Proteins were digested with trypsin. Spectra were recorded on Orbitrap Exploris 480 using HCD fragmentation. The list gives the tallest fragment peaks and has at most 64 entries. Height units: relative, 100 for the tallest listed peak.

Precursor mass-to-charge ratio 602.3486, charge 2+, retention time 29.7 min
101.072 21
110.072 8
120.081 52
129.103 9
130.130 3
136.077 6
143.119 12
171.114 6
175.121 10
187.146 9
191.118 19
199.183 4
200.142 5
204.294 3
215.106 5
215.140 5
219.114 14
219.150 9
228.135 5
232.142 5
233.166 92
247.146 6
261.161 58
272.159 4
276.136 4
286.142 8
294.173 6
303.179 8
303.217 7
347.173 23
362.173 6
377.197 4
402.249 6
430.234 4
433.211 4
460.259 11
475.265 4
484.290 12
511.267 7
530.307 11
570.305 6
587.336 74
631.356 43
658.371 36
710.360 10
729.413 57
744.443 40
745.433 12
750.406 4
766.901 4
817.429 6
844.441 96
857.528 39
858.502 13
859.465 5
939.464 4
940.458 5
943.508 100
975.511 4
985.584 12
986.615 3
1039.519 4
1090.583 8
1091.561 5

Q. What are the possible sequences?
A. AFQLLTQVAGR
Match probability: 99%
Other contenders: nothing close

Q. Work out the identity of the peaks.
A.
- 175.121: y1
- 232.142: y2
- 303.179: y3
- 402.249: y4
- 530.307: y5
- 631.356: y6
- 744.443: y7
- 857.528: y8
- 985.584: y9
- 219.114: b2
- 347.173: b3
- 460.259: b4
- 484.290: y9-H2O++
- 191.118: a2
- 228.135: int VAG
- 101.072: Imm-Q
- 120.081: Imm-F
Probably mixed in: LFVDAAPIAMR (2+, m/z 602.33): b2 261.161, y3 377.197, y5 587.336, y6 658.371, y7 729.413, y8 844.441, y9 943.508, y10 1090.583